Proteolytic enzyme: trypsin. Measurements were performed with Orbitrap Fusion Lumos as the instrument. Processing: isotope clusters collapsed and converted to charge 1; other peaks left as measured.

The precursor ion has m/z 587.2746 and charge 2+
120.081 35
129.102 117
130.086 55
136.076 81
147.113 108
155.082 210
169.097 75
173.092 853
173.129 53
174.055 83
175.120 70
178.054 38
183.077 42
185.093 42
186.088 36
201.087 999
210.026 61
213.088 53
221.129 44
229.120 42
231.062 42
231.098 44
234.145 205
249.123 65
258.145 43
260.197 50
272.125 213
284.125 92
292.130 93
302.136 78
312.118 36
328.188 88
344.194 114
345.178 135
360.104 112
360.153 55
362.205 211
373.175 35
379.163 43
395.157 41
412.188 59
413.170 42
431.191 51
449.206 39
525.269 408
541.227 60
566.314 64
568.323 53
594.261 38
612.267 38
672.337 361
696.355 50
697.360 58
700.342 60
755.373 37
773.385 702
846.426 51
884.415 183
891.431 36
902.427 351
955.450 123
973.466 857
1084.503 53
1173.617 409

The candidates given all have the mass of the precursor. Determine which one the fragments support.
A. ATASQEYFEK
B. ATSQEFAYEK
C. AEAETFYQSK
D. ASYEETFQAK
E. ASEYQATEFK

Choice C (AEAETFYQSK).

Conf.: near certain
Ion assignments: 120.081 F immonium, 129.102 y1-H2O, 130.086 y1-NH3, 136.076 Y immonium, 147.113 y1, 173.092 a2, 183.077 b2-H2O, 201.087 b2, 213.088 ET-H2O internal, 221.129 TF-CO internal, 231.098 ET internal, 234.145 y2, 249.123 TF internal, 272.125 b3, 284.125 AET-H2O internal, 292.130 YQ internal, 302.136 AET internal, 344.194 y3-H2O, 345.178 y3-NH3, 362.205 y3, 379.163 YQS internal, 412.188 TFY internal, 449.206 AETF internal, 525.269 y4, 541.227 ETFY internal, 672.337 y5, 755.373 y6-H2O, 773.385 y6, 884.415 y7-H2O, 902.427 y7, 955.450 y8-H2O, 973.466 y8, 1084.503 y9-H2O